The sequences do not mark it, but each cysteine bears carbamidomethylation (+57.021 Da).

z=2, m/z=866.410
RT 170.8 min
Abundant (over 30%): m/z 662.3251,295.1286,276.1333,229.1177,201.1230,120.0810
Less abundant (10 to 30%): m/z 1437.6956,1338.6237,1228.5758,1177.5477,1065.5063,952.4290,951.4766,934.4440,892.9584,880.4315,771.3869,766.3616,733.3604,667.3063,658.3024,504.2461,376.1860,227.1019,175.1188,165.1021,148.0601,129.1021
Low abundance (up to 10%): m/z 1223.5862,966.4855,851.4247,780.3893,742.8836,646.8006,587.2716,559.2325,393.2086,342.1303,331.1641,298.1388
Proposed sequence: DIFQYIADKEDVFE (prob. 0.99)
Modifications: none
Calculated mass: 1730.8039 Da
Bond coverage: 11 of 13
Protein: Acyl carrier protein (ndab-1, Q9U241)
Species: Caenorhabditis elegans
Marked peaks: 120.0810: imm(F); 148.0601: y1; 201.1230: a2; 229.1177: b2; 276.1333: FQ internal; 295.1286: y2; 376.1860: b3; 504.2461: b4; 667.3063: b5; 766.3616: y6; 780.3893: b6; 851.4247: b7; 952.4290: y8; 1065.5063: y9; 1223.5862: b10; 1228.5758: y10; 1338.6237: b11; 1437.6956: b12

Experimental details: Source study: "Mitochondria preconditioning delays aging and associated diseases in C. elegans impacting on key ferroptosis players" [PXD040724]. Sample source (organism): Caenorhabditis elegans. Experimental condition: material: whole worms; extract: tryptic digest of worm lysate. enzyme=trypsin. Acquired on Q Exactive.